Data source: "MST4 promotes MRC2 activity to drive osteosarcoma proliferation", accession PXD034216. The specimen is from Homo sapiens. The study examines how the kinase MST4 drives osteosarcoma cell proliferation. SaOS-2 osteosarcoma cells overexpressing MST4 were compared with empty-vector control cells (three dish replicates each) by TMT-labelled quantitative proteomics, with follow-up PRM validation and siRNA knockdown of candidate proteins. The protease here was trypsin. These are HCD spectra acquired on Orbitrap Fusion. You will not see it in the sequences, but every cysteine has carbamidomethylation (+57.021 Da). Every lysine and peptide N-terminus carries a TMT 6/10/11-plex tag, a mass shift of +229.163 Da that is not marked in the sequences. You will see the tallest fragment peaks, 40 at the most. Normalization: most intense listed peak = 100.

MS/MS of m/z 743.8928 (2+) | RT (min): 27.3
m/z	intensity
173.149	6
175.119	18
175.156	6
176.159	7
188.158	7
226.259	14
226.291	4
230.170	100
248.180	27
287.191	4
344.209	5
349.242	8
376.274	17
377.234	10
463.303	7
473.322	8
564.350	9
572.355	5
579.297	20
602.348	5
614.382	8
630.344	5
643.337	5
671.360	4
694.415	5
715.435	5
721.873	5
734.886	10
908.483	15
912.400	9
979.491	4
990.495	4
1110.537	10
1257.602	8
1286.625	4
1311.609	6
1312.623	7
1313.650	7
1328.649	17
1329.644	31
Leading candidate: FSDGGTETSK
Assignment confidence: 99%
Modified residues: only the fixed ones | Molecular formula: C58[13C]8H105N13[15N]2O23 | Precursor mass error: -0.4 ppm | Share of listed intensity explained: 45% | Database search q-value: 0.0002
Labelled peaks: 230.170: whole tag, 349.242: a1, 376.274: y1, 377.234: b1, 463.303: y2, 564.350: y3, 579.297: b3, 734.886: p-H2O(2+), 908.483: y7, 1110.537: y9